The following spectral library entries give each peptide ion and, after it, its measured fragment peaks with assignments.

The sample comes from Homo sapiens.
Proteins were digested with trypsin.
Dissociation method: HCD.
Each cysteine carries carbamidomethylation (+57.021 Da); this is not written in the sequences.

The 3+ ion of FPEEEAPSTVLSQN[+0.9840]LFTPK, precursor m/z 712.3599
101.071 1225 <Imm-Q>
102.055 1004 <Imm-E>
111.840 848
120.081 5117 <Imm-F>
121.102 757
129.102 2807 <y1-H2O>
130.066 850
130.087 1553 <y1-NH3>
136.076 1351
140.636 823
147.113 5053 <y1>
169.133 2126
173.129 1688 <int. TV-CO>
197.127 1720
201.123 1815 <int. TV>
215.139 1992
227.103 1485 <int. PE>
229.118 1301 <int. N[+0.9840]L>
243.134 1836
244.166 6489 <y2>
272.298 1006
324.191 1015
345.212 6718 <y3>
365.740 906
442.746 3469
444.205 1089 <int. LSQN[+0.9840]>
466.137 1010
474.274 1177 <y4-H2O>
476.709 4714
512.245 1606
525.779 944
535.242 1321
588.261 1904
632.245 1366 <b5>
662.839 4428
703.295 4475 <b6>
720.399 1463 <y6>
782.510 1133
818.415 1784
848.445 3447 <y7>
884.485 9999
885.477 4602
896.404 1484
934.486 1204
935.487 6332 <y8>
936.466 4416
937.965 1160
970.420 6015 <b9-H2O>
971.403 1517
988.434 1705 <b9>
989.418 1328
1016.519 1400
1026.498 1673
1048.559 4943 <y9>
1087.479 2101 <b10>
1754.180 1236
Estimated confidence: probable, 95%